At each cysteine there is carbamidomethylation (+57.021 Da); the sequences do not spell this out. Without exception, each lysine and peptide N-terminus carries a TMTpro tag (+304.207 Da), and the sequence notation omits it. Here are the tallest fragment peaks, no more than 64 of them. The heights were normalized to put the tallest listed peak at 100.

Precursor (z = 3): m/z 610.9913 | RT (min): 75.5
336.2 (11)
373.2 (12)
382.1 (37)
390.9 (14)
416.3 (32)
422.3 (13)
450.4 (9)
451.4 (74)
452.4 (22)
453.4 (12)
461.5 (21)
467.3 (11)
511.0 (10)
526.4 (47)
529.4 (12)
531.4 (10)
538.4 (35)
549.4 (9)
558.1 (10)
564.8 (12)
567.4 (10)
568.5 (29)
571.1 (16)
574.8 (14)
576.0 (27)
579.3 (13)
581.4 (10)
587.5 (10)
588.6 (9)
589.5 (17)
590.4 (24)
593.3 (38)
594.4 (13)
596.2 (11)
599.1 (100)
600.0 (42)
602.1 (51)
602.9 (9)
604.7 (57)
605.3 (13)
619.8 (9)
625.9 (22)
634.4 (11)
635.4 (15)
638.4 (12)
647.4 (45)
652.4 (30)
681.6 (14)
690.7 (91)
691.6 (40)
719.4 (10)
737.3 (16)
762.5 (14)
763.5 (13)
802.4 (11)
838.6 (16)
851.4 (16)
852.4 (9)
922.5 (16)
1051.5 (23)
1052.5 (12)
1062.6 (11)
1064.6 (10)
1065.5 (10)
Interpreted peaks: y4^2+ 390.9, y1 451.4, y1 13C 452.4, b7^2+ 526.4, y2 538.4, y7^2+ 571.1, b8-H2O^2+ 581.4, b8^2+ 590.4, precursor-H2O^3+ 605.3, y3-H2O 634.4, y3-NH3 635.4, b9^2+ 647.4, y3 652.4, b10^2+ 690.7, y4-H2O 762.5, b5 851.4, b5 13C 852.4, b6 922.5, b7 1051.5, b7 13C 1052.5
First choice: TAVDCAEQNSK, probability 0.99
Chemical formula: C63[13C]14H129N17[15N]4O27S
Mass error: +4.5 ppm
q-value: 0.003
From protein: Ankyrin repeat domain-containing protein 27 (ANKRD27, Q96NW4)
Location: 878-888
Order not fixed by the main ion series: T1-D4

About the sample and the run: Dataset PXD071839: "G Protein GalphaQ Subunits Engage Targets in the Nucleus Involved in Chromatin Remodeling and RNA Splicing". The material is from Homo sapiens. The protease here was trypsin. The instrument in this experiment was Orbitrap Fusion; ions were fragmented by CID. Fragments were measured at unit resolution, so match them within 0.5 m/z.